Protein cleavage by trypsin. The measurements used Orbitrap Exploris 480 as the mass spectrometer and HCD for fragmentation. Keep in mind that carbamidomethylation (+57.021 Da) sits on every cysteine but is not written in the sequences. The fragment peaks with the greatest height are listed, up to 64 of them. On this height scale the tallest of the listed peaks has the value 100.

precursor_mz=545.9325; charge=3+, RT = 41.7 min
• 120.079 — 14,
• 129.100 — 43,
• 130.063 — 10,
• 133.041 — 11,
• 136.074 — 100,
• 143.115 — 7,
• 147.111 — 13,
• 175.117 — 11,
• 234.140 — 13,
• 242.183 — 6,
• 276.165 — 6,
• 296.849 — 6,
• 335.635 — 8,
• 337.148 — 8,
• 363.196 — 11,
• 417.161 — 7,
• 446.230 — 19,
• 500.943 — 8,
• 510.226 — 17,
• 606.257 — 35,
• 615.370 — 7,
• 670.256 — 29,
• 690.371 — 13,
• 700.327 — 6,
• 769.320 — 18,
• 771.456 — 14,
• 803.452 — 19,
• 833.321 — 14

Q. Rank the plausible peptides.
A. LKVYEGLYCM[Oxidation]STR (99%)

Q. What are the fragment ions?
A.
133.041: Imm-C(cam)
136.074: Imm-Y
175.117: y1
242.183: b2
276.165: y2
335.635: y5++
363.196: y3
417.161: y6++
446.230: y4-CH4SO
510.226: y4
606.257: y5-CH4SO
670.256: y5
690.371: b6
769.320: y6-CH4SO
803.452: b7
833.321: y6